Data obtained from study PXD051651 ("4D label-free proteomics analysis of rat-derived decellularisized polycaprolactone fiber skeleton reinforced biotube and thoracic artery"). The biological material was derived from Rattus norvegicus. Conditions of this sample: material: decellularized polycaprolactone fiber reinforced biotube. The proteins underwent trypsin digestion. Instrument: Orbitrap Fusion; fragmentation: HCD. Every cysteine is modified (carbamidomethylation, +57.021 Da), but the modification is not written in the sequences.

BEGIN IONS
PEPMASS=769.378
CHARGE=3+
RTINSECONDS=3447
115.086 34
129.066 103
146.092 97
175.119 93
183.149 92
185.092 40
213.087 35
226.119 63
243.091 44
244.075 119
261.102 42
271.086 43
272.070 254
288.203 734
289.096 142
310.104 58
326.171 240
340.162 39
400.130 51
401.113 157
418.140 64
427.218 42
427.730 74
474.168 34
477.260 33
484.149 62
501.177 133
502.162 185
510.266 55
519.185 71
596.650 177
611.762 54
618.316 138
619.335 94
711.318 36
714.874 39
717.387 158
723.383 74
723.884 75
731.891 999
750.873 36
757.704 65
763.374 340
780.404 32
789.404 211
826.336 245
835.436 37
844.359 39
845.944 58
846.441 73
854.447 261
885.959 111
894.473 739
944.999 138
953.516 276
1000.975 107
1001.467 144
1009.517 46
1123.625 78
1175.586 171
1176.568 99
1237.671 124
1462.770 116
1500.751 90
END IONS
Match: QCETPLDPQNGIVHVNTDIR - very high
Mods: only the fixed ones
Formula: C96H156N30O34S
Explained intensity: 81%
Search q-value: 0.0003
Measured neutral mass: 2305.112 Da
Peaks accounted for: 175.119 is y1 +R | 288.203 is y2 +I | 618.316 is y5 +NTD | 717.387 is y6 +V | 854.447 is y7 +H | 427.730 is y7(2+) | 953.516 is y8 +V | 477.260 is y8(2+) | 1123.625 is y10 +GI | 1237.671 is y11 +N | 619.335 is y11(2+) | 1462.770 is y13 +PQ | 731.891 is y13(2+) | 789.404 is y14(2+) +D | 845.944 is y15(2+) +L | 894.473 is y16(2+) +P | 944.999 is y17(2+) +T | 1009.517 is y18(2+) +E | 289.096 is b2 +QC | 418.140 is b3 +E | 519.185 is b4 +T | 844.359 is b7 +PLD | 723.383 is y13-17(2+) | 780.404 is y14-18(2+) | 885.959 is y16-17(2+) | 271.086 is b2-18 | 272.070 is b2-17 | 400.130 is b3-18 | 401.113 is b3-17 | 501.177 is b4-18 | 502.162 is b4-17 | 711.318 is b6-18 | 826.336 is b7-18 | 261.102 is a2 | 763.374 is prec-18(3+) | 185.092 is internal-DP-28 | 213.087 is internal-DP | 226.119 is internal-PQ | 326.171 is internal-PLD | 340.162 is internal-PQN | 427.218 is internal-TPLD | 510.266 is internal-PQNGI | 723.884 is y13-17(2+)+i | 846.441 is y15(2+)+i